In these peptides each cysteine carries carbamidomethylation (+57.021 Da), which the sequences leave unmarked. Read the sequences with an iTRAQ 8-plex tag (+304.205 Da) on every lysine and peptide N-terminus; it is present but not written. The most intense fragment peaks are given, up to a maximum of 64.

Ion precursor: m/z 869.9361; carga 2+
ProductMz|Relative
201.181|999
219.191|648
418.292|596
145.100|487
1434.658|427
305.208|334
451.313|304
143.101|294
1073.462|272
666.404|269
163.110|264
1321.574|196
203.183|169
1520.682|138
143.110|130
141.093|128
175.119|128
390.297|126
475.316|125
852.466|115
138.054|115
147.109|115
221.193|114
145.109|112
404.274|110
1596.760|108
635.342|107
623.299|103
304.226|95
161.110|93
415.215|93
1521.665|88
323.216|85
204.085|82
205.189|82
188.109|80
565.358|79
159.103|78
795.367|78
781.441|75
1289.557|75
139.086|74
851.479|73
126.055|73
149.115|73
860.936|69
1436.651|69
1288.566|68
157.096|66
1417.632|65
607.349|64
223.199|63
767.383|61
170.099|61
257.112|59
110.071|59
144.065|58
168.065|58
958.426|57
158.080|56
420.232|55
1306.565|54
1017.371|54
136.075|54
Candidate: LGCCYDTNK
How sure: 99%
Modifications: only the fixed ones
Calculated monoisotopic mass: 1737.8640 Da
Precursor error: -3.6 ppm
Bonds covered: 8 of 8
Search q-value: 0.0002
Protein: Putative maltase-glucoamylase, intestinal-like (C7M84_024566, A0A423U0P7)
Location: 71-79
Peak identities: 451.313 (y1+), 565.358 (y2+), 666.404 (y3+), 781.441 (y4+), 1321.574 (y8+), 418.292 (b1+), 475.316 (b2+), 635.342 (b3+), 795.367 (b4+), 958.426 (b5+), 1073.462 (b6+), 1288.566 (b8+), 390.297 (a1+), 607.349 (a3+), 767.383 (a4+), 860.936 (prec-H2O++), 136.075 (immonium Y)

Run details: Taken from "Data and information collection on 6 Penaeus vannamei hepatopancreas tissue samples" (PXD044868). The sample derives from Penaeus vannamei. The sample: material: hepatopancreas; treatment: white spot syndrome virus infection; time: 12 h post infection. The digest was prepared with trypsin. The peptides were measured on Q Exactive HF.